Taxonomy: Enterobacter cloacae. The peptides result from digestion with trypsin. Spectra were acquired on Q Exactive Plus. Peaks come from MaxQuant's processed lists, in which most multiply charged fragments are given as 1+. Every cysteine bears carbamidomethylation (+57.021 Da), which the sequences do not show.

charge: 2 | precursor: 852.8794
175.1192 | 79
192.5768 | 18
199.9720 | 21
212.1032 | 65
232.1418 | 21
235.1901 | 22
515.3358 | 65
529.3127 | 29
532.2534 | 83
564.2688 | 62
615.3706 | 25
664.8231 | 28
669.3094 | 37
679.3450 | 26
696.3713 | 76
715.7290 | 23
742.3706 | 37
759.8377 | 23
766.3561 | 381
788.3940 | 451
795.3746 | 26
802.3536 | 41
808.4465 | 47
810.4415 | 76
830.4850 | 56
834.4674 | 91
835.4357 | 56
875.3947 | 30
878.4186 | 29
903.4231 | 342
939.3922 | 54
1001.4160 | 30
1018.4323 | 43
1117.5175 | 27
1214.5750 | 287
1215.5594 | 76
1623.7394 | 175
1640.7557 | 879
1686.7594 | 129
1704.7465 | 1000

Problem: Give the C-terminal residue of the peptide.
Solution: R, arginine.

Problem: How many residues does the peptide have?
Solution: 17 residues in total.

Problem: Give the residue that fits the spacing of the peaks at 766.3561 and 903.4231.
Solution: The match is histidine (H): gap 137.0670, residue mass 137.0589.

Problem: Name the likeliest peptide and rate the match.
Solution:
1) GTAM[Oxidation]NPVDHPHGGGEGR (99%)

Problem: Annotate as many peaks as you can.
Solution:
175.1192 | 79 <y1>
192.5768 | 18 <?>
199.9720 | 21 <?>
212.1032 | 65 <b3-H2O>
232.1418 | 21 <y2>
235.1901 | 22 <?>
515.3358 | 65 <?>
529.3127 | 29 <?>
532.2534 | 83 <y6>
564.2688 | 62 <?>
615.3706 | 25 <?>
664.8231 | 28 <?>
669.3094 | 37 <y7>
679.3450 | 26 <?>
696.3713 | 76 <?>
715.7290 | 23 <?>
742.3706 | 37 <?>
759.8377 | 23 <?>
766.3561 | 381 <y8>
788.3940 | 451 <?>
795.3746 | 26 <?>
802.3536 | 41 <b8>
808.4465 | 47 <?>
810.4415 | 76 <?>
830.4850 | 56 <?>
834.4674 | 91 <?>
835.4357 | 56 <?>
875.3947 | 30 <?>
878.4186 | 29 <?>
903.4231 | 342 <y9>
939.3922 | 54 <b9>
1001.4160 | 30 <y10-NH3>
1018.4323 | 43 <y10>
1117.5175 | 27 <y11>
1214.5750 | 287 <y12>
1215.5594 | 76 <?>
1623.7394 | 175 <?>
1640.7557 | 879 <?>
1686.7594 | 129 <?>
1704.7465 | 1000 <?>

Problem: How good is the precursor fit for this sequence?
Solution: Since the calculated m/z is 852.8790, the error works out to +0.5 ppm.

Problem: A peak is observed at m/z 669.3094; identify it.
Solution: The ion observed at m/z 669.3094 is y7. It represents the last 7 residues (HGGGEGR), charge 1+.